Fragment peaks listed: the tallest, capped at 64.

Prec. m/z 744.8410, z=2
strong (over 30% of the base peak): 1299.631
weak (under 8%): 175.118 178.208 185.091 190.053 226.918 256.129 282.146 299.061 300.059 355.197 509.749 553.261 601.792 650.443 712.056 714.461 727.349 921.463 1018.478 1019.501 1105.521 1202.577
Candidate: (+42.01)-M(+15.99)PPSPSSTNVGSGGR, 0.90
Modified residues: acetylation on the N-terminus and oxidation on M1; Monoisotopic mass: 1487.6675 Da; Bonds covered: 5 of 14; Protein: Protein transport protein Sec61 subunit beta (LOC113500970, A0A7E5WBC4); Protein positions: 1-15; Measured neutral mass: 1487.667 Da
Identified fragments: 175.118 [y1+], 185.091 [PS internal], 190.053 [b1+], 282.146 [PPS internal], 509.749 [y11++], 553.261 [y12++], 601.792 [y13++], 1018.478 [y11+], 1105.521 [y12+], 1202.577 [y13+], 1299.631 [y14+]

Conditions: Species listed for the study: Spodoptera frugiperda and Trichoplusia ni. Sample conditions: strain: High Five; material: cells; extract: tryptic peptides, high pH reversed-phase prefractionated; method: MaxQuant Andromeda peak list, HCD FTMS. Digestion protease: trypsin. Multiply charged fragments may be listed at their singly charged m/z, since the data were charge-deconvoluted.